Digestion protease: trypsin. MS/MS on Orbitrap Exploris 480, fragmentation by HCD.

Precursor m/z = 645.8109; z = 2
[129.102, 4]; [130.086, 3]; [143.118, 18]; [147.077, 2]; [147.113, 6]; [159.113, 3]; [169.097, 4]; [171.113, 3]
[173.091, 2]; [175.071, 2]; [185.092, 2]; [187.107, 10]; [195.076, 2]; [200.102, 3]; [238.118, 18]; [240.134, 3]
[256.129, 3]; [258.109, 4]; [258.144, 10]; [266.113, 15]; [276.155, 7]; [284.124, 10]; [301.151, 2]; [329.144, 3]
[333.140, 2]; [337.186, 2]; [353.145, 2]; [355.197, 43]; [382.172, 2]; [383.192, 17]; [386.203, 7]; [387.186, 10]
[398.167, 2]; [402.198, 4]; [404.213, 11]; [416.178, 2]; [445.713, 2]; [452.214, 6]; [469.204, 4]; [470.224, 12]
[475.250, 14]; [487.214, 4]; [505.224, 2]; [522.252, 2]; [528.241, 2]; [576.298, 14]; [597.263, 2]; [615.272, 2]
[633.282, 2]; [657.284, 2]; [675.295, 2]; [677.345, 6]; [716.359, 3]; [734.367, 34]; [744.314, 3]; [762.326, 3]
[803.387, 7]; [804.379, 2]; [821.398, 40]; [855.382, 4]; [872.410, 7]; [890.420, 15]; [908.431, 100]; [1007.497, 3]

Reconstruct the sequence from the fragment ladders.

The 2+ precursor ion, m/z 645.8109, has neutral mass 1289.607 Da.

The y ions, taken from the C-terminus, build up from water plus a proton (19.018):
y1 147.113: +128.095 = K
y2 276.155: +129.042 = E
y3 404.213: +128.058 = Q
y4 475.250: +71.037 = A
y5 576.298: +101.048 = T
y6 677.345: +101.047 = T
y7 734.367: +57.022 = G
y8 821.398: +87.031 = S
y9 908.431: +87.033 = S
y10 1007.497: +99.066 = V
Subtracting the last y ion from MH+: 283.12 = a gap that may be P + W (this step gives no order)

Take a proton (1.007) as the start and read the b series from the N-terminus:
b? 284.124: +283.117 = a gap that may be P + W (this step gives no order)
b? 383.192: +99.068 = V
b? 470.224: +87.032 = S

Result: (283.117 Da)VSSGTTAQEK, incomplete where a mass is shown.

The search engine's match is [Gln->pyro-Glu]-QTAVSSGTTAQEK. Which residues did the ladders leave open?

Gap 283.117 -> [Gln->pyro-Glu]-QTA (283.117)
The whole peptide comes to 1289.610 Da, against 1289.607 measured.

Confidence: very high
Peak identities:
129.102: y1-H2O
130.086: y1-NH3
143.118: internal AV-CO
147.077: internal SS-CO
147.113: y1
159.113: internal VS-CO
169.097: internal VS-H2O
171.113: internal AV
173.091: internal TA
175.071: internal SS
185.092: a2
187.107: internal VS
195.076: b2-H2O
200.102: internal AQ
256.129: a3
258.109: internal QE
258.144: y2-H2O
266.113: b3-H2O
276.155: y2
284.124: b3
301.151: internal TAQ
329.144: internal AQE
333.140: internal SSGT
355.197: a4
383.192: b4
386.203: y3-H2O
387.186: y3-NH3
402.198: y8-H2O^2
404.213: y3
445.713: y9-H2O^2
452.214: b5-H2O
470.224: b5
475.250: y4
576.298: y5
677.345: y6
716.359: y7-H2O
734.367: y7
803.387: y8-H2O
804.379: y8-NH3
821.398: y8
890.420: y9-H2O
908.431: y9
1007.497: y10